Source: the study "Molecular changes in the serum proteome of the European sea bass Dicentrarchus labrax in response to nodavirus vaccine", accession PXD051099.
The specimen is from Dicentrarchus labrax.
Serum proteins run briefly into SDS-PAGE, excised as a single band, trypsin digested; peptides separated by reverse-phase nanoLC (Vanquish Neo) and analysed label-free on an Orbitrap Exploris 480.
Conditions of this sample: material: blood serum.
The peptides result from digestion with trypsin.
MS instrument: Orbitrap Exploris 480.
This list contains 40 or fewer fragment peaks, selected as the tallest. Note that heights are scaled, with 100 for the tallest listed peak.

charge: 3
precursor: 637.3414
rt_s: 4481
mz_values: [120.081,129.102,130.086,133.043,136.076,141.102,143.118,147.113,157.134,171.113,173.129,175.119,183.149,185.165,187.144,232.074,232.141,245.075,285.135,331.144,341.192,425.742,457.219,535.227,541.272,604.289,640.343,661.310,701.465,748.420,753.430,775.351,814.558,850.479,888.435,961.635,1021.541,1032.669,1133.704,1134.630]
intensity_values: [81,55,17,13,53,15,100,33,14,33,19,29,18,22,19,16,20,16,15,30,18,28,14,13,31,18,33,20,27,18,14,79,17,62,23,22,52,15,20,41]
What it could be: {"GIDEGASM[Oxidation]TAFITLALKR": 0.90}
Modifications: oxidation on M8 | Monoisotopic mass: 1908.9979 Da | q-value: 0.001 | Protein: Complement C4B (Chido/Rodgers blood group) (LOC127366977, A0A8C4ES51) | Protein positions: 1128-1145 | Observed mass: 1909.002 Da
Peak annotations: {"a2": 143.118, "F immonium": 120.081, "b2": 171.113, "y1": 175.119, "y6": 701.465, "y8": 961.635, "y10": 1133.704, "y14++": 748.420, "y7": 814.558, "y9": 1032.669}